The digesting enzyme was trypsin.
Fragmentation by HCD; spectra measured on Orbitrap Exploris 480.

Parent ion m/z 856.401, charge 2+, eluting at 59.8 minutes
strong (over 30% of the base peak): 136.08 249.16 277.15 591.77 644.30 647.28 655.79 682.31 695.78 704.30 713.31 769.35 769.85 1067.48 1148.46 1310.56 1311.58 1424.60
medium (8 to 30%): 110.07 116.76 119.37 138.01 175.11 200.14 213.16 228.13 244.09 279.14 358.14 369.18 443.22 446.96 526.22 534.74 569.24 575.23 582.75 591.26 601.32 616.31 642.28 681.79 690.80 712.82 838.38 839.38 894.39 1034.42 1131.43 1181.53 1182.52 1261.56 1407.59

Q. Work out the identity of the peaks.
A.
* 175.11 = y2
* 277.15 = b2
* 644.30 = b5
* 1067.48 = b9
* 1181.53 = b10
* 591.26 = b10++
* 1310.56 = b11
* 655.79 = b11++
* 1424.60 = b12
* 712.82 = b12++
* 769.35 = b13++
* 839.38 = y8-NH3
* 838.38 = b7-H2O
* 582.75 = b10-NH3++
* 647.28 = b11-NH3++
* 1407.59 = b12-NH3
* 704.30 = b12-NH3++
* 249.16 = a2
* 616.31 = a5
* 200.14 = internal-NI-CO
* 213.16 = internal-IV
* 228.13 = internal-NI
* 244.09 = internal-NE
* 358.14 = internal-NNE
* 682.31 = internal-PNNENI
* 110.07 = H immonium
* 136.08 = Y immonium
* 591.77 = b10++ 13C
* 769.85 = b13++ 13C

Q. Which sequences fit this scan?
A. YLTEHPDPNNENIVG
Confidence: 0.99

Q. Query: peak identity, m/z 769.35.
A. m/z 769.35, ion b13++, the first 13 residues (YLTEHPDPNNENI), charge 2+.